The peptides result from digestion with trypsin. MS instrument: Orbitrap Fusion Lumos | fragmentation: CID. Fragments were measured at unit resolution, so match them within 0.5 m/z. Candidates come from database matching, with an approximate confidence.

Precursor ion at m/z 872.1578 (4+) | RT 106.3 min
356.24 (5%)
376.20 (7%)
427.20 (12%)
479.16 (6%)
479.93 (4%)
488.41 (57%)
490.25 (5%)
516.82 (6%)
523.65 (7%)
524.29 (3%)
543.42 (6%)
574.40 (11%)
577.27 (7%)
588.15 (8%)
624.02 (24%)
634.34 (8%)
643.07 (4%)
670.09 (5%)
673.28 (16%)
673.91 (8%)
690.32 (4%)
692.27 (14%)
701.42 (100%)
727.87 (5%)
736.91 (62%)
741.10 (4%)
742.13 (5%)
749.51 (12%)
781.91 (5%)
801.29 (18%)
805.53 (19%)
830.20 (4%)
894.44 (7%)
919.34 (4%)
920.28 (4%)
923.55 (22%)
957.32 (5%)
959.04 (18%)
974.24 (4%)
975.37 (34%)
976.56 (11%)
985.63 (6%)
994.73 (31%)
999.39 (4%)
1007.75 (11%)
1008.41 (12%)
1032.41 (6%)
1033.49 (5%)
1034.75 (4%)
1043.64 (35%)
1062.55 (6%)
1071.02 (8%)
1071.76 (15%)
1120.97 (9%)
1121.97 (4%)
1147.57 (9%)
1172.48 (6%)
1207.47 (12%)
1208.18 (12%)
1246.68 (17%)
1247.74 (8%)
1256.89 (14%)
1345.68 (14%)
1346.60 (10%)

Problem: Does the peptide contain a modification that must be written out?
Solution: Yes. Modification(s): a TMT 6/10/11-plex tag on the N-terminus, phosphorylation on S11 and a TMT 6/10/11-plex tag on K27.

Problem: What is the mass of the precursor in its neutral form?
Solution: 3484.602 Da, found by subtracting 1.00728 from the m/z and multiplying the difference by 4.

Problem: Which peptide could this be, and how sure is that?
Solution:
- [TMT6plex]-ISIFDNLDVVS[Phospho]EDEEAPEEAPENGSNK[TMT6plex] (very high, 99%)

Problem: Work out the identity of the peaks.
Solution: 376.20 (y1+), 490.25 (y2+), 543.42 (b3+), 574.40 (b8++), 577.27 (y3+), 624.02 (b9++), 634.34 (y4+), 690.32 (b4+), 801.29 (y13++), 805.53 (b5+), 830.20 (b13-H3PO4++), 894.44 (b14-H3PO4++), 919.34 (b6+), 959.04 (b15-H3PO4++), 994.73 (b16-H3PO4++), 1008.41 (b15++), 1032.41 (b7+), 1033.49 (b7+ isotope), 1043.64 (b16++), 1071.02 (y17++), 1071.76 (y18-H3PO4++), 1120.97 (y18++ or y19-H3PO4++), 1147.57 (b8+), 1207.47 (b20-H3PO4++), 1246.68 (b9+), 1247.74 (b9+ isotope), 1256.89 (b20++), 1345.68 (b10+), 1346.60 (b10+ isotope)

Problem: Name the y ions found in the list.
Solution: y1, y2, y3, y4, y13 and y17.

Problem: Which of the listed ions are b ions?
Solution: b3, b4, b5, b6, b7, b8, b9, b10, b15, b16 and b20.